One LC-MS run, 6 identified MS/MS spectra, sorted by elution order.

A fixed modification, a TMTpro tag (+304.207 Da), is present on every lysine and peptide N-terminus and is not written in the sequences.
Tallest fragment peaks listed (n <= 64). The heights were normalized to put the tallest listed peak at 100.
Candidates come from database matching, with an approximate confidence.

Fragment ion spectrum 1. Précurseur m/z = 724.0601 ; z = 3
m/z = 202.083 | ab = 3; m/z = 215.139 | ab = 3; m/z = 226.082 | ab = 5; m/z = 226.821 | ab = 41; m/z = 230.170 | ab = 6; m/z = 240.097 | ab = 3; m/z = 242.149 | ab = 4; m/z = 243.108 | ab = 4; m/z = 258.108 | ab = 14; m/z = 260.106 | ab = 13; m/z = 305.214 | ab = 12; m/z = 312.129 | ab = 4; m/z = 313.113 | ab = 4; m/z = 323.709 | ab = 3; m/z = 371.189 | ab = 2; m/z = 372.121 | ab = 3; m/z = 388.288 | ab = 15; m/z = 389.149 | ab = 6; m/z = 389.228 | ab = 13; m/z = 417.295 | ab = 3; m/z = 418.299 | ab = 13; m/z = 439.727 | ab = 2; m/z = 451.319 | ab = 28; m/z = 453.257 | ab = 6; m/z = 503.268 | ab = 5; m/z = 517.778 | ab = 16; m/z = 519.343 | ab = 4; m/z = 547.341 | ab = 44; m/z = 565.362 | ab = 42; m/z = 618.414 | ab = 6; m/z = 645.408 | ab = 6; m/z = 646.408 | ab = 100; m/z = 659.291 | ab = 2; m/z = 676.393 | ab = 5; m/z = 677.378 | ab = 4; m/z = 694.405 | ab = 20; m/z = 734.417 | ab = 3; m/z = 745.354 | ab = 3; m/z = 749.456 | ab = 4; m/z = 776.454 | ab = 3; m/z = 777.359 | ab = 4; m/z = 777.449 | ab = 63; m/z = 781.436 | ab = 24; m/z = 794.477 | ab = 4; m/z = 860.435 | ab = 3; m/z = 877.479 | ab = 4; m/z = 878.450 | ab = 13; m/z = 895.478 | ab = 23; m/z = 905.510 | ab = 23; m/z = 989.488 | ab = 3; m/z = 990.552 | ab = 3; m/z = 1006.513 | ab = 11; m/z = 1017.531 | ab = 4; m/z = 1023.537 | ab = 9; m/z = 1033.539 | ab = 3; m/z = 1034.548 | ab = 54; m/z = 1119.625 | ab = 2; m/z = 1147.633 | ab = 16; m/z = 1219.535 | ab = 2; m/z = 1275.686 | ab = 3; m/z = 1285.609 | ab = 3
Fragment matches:
y1 +K	451.32
y2 +N	565.36
y3 +E	694.41
y4 +S	781.44
y5 +N	895.48
y6 +Q	1023.54
b1 +L	418.30
b2 +E	547.34
b3 +V	646.41
b4 +M	777.45
b5 +Q	905.51
b6 +E	1034.55
b7 +L	1147.63
b8 +Q	1275.69
y3-H2O	676.39
y3-NH3	677.38
y5-NH3	878.45
y5-NH3++	439.73
y6-NH3	1006.51
y6-H2O++	503.27
b6-NH3	1017.53
a2	519.34
a3	618.41
a4	749.46
internal NS	202.08
internal QE-H2O	240.10
internal LQ	242.15
internal QN	243.11
internal QE	258.11
internal MQ	260.11
internal QEL	371.19
internal MQE	389.15
whole tag	305.21
Hits:
  LEVMQELQNSENK | 99%
Neutral mass: 2169.158 Da

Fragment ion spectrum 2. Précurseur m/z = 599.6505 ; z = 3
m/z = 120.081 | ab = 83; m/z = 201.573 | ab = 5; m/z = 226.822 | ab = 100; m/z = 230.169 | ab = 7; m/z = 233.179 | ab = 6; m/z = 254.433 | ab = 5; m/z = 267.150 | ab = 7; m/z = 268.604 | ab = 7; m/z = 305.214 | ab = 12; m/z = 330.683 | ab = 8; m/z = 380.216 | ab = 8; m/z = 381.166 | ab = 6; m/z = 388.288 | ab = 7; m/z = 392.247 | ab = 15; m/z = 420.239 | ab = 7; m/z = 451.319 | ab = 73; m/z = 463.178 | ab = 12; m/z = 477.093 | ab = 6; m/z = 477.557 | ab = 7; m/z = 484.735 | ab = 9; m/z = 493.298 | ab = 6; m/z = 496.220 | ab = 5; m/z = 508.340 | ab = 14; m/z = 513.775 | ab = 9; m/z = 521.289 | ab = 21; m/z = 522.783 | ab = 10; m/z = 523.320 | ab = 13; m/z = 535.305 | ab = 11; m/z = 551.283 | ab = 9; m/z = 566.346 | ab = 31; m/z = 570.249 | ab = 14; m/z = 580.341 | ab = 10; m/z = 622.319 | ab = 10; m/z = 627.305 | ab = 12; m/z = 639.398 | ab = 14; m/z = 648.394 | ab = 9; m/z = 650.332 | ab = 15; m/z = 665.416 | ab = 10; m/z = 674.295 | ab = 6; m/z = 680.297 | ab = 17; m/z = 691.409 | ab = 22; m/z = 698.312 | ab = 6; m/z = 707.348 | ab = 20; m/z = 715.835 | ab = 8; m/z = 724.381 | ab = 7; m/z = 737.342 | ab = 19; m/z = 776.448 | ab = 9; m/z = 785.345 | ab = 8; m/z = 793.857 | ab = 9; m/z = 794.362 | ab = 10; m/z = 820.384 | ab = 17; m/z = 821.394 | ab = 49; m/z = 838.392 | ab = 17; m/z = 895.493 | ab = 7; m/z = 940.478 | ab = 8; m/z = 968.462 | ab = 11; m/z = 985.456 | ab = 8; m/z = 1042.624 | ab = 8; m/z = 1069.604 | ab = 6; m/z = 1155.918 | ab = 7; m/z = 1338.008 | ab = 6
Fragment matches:
y1 +K	451.32
y2 +D	566.35
y3 +V	665.42
b1 +D	420.24
b2 +M	551.28
b3 +A	622.32
b4 +D	737.34
b5 +T	838.39
b6 +F	985.46
y3-NH3	648.39
b5-H2O	820.38
a1	392.25
immonium F	120.08
whole tag	305.21
Hits:
  DMADTFFVDK | 99%
Neutral mass: 1795.930 Da

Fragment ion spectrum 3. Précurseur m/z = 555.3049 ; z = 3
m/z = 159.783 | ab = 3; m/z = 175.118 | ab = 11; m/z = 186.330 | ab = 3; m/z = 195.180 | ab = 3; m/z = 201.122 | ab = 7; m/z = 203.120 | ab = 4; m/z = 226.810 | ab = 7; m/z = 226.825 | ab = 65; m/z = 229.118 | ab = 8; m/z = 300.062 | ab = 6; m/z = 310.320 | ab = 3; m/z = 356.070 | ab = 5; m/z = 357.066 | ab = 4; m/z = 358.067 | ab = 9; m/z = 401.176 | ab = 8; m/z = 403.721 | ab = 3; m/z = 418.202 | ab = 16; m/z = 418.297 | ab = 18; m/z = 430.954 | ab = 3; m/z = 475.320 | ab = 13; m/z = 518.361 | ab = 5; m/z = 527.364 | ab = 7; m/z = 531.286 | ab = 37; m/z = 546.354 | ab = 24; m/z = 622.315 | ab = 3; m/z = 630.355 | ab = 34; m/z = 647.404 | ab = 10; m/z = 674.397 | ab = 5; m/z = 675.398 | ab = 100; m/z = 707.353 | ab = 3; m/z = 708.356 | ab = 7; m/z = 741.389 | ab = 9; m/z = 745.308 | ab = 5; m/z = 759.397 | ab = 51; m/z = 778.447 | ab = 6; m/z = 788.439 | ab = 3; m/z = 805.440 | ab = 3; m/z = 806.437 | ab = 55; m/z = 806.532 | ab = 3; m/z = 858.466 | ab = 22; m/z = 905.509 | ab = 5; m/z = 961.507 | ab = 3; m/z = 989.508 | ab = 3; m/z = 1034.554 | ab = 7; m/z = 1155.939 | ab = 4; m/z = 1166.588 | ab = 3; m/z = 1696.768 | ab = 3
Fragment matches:
y1 +R	175.12
y3 +QD	418.20
y4 +L	531.29
y5 +V	630.36
y6 +E	759.40
y7 +V	858.47
y8 +M	989.51
b1 +L	418.30
b2 +G	475.32
b3 +A	546.35
b4 +E	675.40
b5 +M	806.44
b6 +V	905.51
b7 +E	1034.55
y3-NH3	401.18
y6-H2O	741.39
a3	518.36
a4	647.40
a5	778.45
internal VE-CO	201.12
internal VE	229.12
Hits:
  LGAEMVEVLQDR | 99%
Neutral mass: 1662.893 Da

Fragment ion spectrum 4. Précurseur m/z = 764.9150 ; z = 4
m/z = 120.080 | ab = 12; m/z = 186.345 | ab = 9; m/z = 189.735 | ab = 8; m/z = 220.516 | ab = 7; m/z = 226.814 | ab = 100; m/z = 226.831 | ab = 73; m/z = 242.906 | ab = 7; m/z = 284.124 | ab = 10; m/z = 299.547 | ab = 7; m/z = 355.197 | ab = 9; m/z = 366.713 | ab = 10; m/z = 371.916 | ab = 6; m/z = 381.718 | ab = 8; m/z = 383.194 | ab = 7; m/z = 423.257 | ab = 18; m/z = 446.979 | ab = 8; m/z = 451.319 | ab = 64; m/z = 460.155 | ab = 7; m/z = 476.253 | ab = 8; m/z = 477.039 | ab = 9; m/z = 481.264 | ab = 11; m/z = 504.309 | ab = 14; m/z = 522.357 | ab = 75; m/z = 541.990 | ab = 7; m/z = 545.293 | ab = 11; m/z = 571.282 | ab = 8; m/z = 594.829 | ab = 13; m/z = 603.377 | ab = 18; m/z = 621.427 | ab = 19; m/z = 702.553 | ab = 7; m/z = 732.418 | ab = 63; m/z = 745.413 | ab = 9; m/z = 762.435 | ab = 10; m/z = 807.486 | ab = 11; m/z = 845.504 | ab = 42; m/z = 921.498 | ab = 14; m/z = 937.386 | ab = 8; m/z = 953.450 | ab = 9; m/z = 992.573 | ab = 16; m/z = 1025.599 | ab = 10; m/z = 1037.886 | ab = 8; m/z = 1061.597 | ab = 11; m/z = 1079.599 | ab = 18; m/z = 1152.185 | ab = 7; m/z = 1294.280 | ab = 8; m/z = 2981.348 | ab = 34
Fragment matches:
y1 +K	451.32
y2 +A	522.36
y3 +V	621.43
y5 +DA	807.49
y7 +AF	1025.60
b2 +AQ	504.31
b3 +V	603.38
b4 +E	732.42
b5 +I	845.50
b6 +F	992.57
b7 +S	1079.60
b7-H2O	1061.60
internal PEG	284.12
internal PSAV	355.20
internal PEGV	383.19
immonium F	120.08
Hits:
  AQVEIFSPEGVTDPSAVAFDAVAK | 90%
Neutral mass: 3055.631 Da

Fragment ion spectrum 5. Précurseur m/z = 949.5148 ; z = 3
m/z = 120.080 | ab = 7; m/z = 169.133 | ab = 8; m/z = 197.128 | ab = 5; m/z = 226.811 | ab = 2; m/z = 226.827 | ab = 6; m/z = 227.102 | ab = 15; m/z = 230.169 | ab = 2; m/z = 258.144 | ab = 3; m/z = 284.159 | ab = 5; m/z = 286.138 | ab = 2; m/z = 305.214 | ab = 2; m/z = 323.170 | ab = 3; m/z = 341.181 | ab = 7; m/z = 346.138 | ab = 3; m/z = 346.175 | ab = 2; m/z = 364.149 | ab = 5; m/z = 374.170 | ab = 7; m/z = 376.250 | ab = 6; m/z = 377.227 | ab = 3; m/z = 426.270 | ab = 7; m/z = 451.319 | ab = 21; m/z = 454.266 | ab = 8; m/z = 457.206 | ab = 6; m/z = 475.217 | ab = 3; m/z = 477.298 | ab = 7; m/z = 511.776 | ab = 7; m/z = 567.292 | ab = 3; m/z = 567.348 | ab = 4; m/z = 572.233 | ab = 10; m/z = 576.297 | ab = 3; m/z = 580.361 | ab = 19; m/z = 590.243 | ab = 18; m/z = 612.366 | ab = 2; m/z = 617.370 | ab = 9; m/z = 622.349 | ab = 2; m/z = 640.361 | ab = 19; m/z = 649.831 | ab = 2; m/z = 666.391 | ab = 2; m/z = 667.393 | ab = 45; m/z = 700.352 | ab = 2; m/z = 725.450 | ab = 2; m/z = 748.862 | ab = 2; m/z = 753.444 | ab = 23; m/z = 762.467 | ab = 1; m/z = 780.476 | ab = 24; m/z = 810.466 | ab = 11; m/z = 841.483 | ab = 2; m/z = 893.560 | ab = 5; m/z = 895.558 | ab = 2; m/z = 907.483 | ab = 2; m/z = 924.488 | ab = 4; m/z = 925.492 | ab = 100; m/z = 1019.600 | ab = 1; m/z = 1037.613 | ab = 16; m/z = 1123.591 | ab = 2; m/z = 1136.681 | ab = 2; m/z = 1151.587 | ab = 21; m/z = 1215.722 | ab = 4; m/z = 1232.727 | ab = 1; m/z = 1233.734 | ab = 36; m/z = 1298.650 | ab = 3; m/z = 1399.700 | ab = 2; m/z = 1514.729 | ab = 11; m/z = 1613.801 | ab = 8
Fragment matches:
y1 +K	451.32
y2 +E	580.36
y3 +S	667.39
y4 +L	780.48
y5 +L	893.56
y7 +SG	1037.61
y8 +V	1136.68
y9 +P	1233.73
y9++	617.37
b1 +A	376.25
b2 +T	477.30
b3 +Y	640.36
b4 +L	753.44
b5 +G	810.47
b6 +D	925.49
b8 +PE	1151.59
b9 +F	1298.65
b10 +T	1399.70
b11 +D	1514.73
b12 +V	1613.80
y4-H2O	762.47
y7-H2O	1019.60
y9-H2O	1215.72
b3-H2O	622.35
b6-H2O	907.48
a3	612.37
a4	725.45
a8	1123.59
internal VP-CO	169.13
internal VP	197.13
internal PE	227.10
internal SGL	258.14
internal PVS	284.16
internal LGD	286.14
internal PVSG	341.18
internal FTD-H2O	346.14
internal FTD	364.15
internal PEF	374.17
internal PVSGL	454.27
internal PEFT	475.22
internal PVSGLL	567.35
internal PEFTD	590.24
immonium F	120.08
whole tag	305.21
Hits:
  ATYLGDPEFTDVPVSGLLSEK | 99%
Neutral mass: 2845.523 Da

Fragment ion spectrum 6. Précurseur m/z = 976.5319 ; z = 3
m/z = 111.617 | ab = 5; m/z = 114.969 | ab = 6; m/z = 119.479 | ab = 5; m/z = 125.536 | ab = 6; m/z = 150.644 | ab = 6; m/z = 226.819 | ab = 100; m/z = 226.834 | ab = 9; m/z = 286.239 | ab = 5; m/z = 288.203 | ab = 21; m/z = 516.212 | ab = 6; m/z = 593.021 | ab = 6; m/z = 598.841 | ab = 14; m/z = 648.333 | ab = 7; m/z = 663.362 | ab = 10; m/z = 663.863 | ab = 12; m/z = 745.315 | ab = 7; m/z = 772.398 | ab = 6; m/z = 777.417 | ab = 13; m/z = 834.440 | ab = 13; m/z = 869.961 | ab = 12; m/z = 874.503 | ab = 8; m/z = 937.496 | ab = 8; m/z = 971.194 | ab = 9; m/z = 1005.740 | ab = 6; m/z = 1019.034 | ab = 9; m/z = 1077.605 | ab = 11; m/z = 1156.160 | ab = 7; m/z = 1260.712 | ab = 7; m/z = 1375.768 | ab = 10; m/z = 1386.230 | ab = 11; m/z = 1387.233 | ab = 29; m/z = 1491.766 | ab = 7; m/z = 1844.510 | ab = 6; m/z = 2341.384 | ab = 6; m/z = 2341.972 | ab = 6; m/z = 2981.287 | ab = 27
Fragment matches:
y2 +LR	288.20
y6	648.33
y8 +LI	874.50
y12	1260.71
b6++	598.84
b7++ +E	663.36
b9++ +ID	777.42
b10++ +N	834.44
b11++ +A	869.96
b14-NH3++	1019.03
b7++ 13C	663.86
Hits:
  GKASEDEIDNALTTLITSGDLR | 90%
Neutral mass: 2926.574 Da

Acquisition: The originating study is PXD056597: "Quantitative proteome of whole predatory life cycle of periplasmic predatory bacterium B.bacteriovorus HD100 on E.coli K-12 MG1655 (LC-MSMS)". The sample was prepared from Bdellovibrio bacteriovorus HD100. The sample: strain: HD100 and K-12 MG1655; material: cell pellet; genotype: wild type; medium: Ca/HEPES buffer. Enzyme used for proteolysis: trypsin. Instrument = Orbitrap Fusion Lumos.